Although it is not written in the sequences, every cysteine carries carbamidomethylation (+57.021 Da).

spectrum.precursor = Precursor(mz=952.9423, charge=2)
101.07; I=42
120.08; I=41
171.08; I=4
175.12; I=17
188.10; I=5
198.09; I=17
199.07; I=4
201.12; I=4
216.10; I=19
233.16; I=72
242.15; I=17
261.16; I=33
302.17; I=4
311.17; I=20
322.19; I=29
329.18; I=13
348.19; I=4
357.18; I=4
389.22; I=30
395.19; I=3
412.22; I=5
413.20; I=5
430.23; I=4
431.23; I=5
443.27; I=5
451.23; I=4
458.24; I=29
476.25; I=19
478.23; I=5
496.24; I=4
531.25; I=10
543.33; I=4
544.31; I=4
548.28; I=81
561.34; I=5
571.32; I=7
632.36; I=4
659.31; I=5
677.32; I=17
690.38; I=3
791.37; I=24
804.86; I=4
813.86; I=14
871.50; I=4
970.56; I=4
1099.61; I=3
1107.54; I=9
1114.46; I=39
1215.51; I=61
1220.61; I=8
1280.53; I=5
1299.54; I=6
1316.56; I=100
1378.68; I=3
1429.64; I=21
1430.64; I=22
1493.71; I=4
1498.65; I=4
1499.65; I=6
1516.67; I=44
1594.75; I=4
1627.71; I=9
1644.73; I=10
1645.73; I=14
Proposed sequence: FIQSLTTCYNEPEFR
Estimated probability: 99%
Modifications: only the fixed ones
Elemental formula: C85H125N21O27S
Monoisotopic mass: 1903.8774 Da
Cleavages seen: 12 of 14
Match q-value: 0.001
Order not shown by the fragments: F1-I2, C8-Y9
Peak identities: {"y1": 175.12, "y2": 322.19, "y3": 451.23, "y4": 548.28, "y5": 677.32, "y6": 791.37, "y8": 1114.46, "y9": 1215.51, "y10": 1316.56, "y11": 1429.64, "y12": 1516.67, "y13": 1644.73, "b2": 261.16, "b3": 389.22, "b4": 476.25, "b6": 690.38, "y4-NH3": 531.25, "y5-H2O": 659.31, "y10-NH3": 1299.54, "y12-H2O": 1498.65, "y12-NH3": 1499.65, "y13-NH3": 1627.71, "y13-H2O²⁺": 813.86, "b4-H2O": 458.24, "b5-H2O": 571.32, "a2": 233.16, "int QS-CO": 188.10, "int QS-H2O": 198.09, "int SL": 201.12, "int QS": 216.10, "int IQ": 242.15, "int SLT": 302.17, "int IQS-H2O": 311.17, "int IQS": 329.18, "int QSLT": 430.23, "Imm-Q": 101.07, "Imm-F": 120.08, "y11 iso1": 1430.64, "y13 iso1": 1645.73}

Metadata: Cleavage enzyme: trypsin. Note that the instrument was Q Exactive HF.